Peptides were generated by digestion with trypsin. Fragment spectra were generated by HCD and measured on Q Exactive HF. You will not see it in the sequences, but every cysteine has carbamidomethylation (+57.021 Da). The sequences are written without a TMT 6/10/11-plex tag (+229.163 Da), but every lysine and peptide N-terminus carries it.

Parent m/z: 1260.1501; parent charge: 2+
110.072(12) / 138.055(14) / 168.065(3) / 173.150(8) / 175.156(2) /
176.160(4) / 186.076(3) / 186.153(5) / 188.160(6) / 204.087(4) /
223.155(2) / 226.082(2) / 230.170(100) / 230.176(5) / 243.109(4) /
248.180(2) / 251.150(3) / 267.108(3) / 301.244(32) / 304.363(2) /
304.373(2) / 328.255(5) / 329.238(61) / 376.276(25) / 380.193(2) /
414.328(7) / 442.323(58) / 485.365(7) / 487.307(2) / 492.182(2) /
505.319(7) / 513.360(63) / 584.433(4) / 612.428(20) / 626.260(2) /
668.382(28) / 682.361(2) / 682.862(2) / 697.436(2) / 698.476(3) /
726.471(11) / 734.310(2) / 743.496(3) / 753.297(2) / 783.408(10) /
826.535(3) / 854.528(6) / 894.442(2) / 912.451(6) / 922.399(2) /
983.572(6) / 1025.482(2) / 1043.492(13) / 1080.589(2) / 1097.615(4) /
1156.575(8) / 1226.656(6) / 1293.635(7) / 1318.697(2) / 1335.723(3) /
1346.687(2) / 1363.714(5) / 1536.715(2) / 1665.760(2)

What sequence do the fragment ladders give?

Since the precursor at m/z 1260.1501 has charge 2+, its neutral mass is 2518.286 Da.

y-ion ladder, read starting at the C-terminus, from H2O plus a proton (19.018):
y1 376.276: +357.258 = K(+229.16)
y2 505.319: +129.043 = E
y3 668.382: +163.063 = Y
y4 783.408: +115.026 = D
y5 912.451: +129.043 = E
y6 1043.492: +131.041 = M
y7 1156.575: +113.083 = L/I
y8 1293.635: +137.060 = H
y10 1536.715: +243.080 = possibly D + Q, or E + N
y11 1665.760: +129.045 = E
Subtracting the last y ion from MH+: 853.53 = a gap of unknown composition

b fragments, read from the N-terminus, starting with one proton (1.007):
b1 329.238: +328.231 = V with the terminal +229.16
b2 442.323: +113.085 = L/I
b3 513.360: +71.037 = A
b4 612.428: +99.068 = V
b5 726.471: +114.043 = N
b6 854.528: +128.057 = Q
b7 983.572: +129.044 = E
b8 1097.615: +114.043 = N
b9 1226.656: +129.041 = E
b10 1363.714: +137.058 = H

Matched to VLAVNQENEHLMEDYEK, 2518.278 Da calc. The mass differences alone cannot distinguish L from I.

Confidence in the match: secure, 99%
What each peak is: 376.276 (y1), 505.319 (y2), 668.382 (y3), 783.408 (y4), 912.451 (y5), 1043.492 (y6), 1156.575 (y7), 1293.635 (y8), 1536.715 (y10), 1665.760 (y11), 329.238 (b1), 442.323 (b2), 513.360 (b3), 612.428 (b4), 726.471 (b5), 854.528 (b6), 983.572 (b7), 1097.615 (b8), 1226.656 (b9), 1363.714 (b10), 682.361 (b10 2+), 487.307 (y2-H2O), 894.442 (y5-H2O), 1025.482 (y6-H2O), 1080.589 (b8-NH3), 1346.687 (b10-NH3), 301.244 (a1), 414.328 (a2), 485.365 (a3), 584.433 (a4), 698.476 (a5), 826.535 (a6), 1335.723 (a10), 223.155 (int. HL-CO), 243.109 (int. NQ), 251.150 (int. HL), 267.108 (int. EH), 380.193 (int. EHL), 110.072 (H immonium), 230.170 (cleaved tag), 682.862 (b10 2+ isotope)